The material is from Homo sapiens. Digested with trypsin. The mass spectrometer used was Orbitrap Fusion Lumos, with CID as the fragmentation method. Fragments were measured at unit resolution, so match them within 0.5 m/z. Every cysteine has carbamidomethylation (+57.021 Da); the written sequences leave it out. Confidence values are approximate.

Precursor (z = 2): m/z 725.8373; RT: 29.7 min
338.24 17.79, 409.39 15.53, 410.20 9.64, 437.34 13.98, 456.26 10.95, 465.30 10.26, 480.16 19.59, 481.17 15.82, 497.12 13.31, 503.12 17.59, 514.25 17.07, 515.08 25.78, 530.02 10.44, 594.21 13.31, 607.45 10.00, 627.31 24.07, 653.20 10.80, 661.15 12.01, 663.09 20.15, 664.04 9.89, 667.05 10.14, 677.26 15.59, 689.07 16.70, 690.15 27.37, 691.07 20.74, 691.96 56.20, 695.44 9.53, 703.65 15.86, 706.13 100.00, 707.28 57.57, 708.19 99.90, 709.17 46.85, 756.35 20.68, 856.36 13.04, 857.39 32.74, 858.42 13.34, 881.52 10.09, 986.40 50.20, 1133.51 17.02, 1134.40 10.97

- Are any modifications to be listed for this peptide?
  Yes. Reportable: oxidation on M8.

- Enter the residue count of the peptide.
  A total of 12 residues.

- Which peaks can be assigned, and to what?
  338.24 y2 | 480.16 y4 | 627.31 y5 | 756.35 y6 | 857.39 y7 | 986.40 y8 | 1133.51 y9 | 465.30 b4 | 594.21 b5 | 695.44 b6 | 677.26 b6-H2O | 437.34 a4 | 858.42 y7 iso1 | 1134.40 y9 iso1

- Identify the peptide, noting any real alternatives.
  IGFFETEM(+15.99)AAYR
P(correct): 0.99

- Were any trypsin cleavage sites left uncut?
  Count: 0.